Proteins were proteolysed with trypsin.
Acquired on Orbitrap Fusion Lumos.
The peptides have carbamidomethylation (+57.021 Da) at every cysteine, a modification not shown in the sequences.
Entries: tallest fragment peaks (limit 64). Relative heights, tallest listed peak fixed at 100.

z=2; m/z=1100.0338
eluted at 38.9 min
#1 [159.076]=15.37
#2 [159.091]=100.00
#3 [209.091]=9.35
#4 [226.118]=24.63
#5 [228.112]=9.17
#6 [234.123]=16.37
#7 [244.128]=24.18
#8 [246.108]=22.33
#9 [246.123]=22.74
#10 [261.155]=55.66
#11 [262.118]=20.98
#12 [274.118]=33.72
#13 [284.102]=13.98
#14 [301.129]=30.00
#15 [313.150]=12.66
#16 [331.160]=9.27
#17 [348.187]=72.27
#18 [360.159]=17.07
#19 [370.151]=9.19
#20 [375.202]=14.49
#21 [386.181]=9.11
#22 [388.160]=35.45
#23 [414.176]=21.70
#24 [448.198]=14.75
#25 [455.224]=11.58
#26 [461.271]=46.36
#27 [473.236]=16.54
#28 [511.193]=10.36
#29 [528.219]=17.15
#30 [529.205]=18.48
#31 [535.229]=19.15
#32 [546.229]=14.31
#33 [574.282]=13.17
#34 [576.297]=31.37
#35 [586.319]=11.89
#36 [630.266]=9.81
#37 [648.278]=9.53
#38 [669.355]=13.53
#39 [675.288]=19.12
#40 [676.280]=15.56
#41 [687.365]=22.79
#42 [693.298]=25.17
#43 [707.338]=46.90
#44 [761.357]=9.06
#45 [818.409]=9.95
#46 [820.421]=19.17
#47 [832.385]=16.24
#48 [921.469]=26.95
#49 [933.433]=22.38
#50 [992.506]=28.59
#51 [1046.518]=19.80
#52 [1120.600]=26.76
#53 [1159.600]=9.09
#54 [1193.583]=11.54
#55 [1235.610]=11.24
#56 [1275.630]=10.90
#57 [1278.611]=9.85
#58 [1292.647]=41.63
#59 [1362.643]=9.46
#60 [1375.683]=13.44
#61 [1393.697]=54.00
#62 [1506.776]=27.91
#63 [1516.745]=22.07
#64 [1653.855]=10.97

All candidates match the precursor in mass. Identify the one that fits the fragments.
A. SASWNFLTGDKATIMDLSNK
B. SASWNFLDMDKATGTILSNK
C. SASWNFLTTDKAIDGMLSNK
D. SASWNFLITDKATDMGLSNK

A
How many b and y ions match? 18 for A, 11 for B, 11 for C and 10 for D.

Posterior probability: 99%
Interpreted peaks: 261.155 -> y2; 348.187 -> y3; 461.271 -> y4; 576.297 -> y5; 707.338 -> y6; 820.421 -> y7; 921.469 -> y8; 992.506 -> y9; 1120.600 -> y10; 1292.647 -> y12; 1393.697 -> y13; 1506.776 -> y14; 1653.855 -> y15; 159.076 -> b2; 246.108 -> b3; 546.229 -> b5; 693.298 -> b6; 1278.611 -> b12; 244.128 -> y2-NH3; 331.160 -> y3-NH3; 1275.630 -> y12-NH3; 1375.683 -> y13-H2O; 414.176 -> b4-H2O; 528.219 -> b5-H2O; 529.205 -> b5-NH3; 675.288 -> b6-H2O; 234.123 -> NF-CO internal; 246.123 -> SW-CO internal; 262.118 -> NF internal; 274.118 -> SW internal; 301.129 -> WN internal; 360.159 -> IMD internal; 370.151 -> SWN-H2O internal; 375.202 -> NFL internal; 388.160 -> SWN internal; 448.198 -> WNF internal; 535.229 -> SWNF internal; 159.091 -> immonium W